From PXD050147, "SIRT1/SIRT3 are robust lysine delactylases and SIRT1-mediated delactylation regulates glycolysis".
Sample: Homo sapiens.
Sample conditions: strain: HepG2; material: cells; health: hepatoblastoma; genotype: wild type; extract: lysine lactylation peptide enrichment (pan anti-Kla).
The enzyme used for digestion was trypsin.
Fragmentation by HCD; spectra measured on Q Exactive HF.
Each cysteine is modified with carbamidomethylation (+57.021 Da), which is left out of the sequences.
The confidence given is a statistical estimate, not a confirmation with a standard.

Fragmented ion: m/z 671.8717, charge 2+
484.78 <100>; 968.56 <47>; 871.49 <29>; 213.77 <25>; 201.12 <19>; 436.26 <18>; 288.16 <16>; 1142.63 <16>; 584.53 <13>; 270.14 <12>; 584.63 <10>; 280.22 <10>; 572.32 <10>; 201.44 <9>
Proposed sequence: SLSSPPSSK[+72.0211]RPK
Match confidence: 0.35
Measured neutral mass: 1341.729 Da
Marked peaks: y8++ at 484.78; y8 at 968.56; y7 at 871.49; b2 at 201.12; y7++ at 436.26; b3 at 288.16; y10 at 1142.63; b3-H2O at 270.14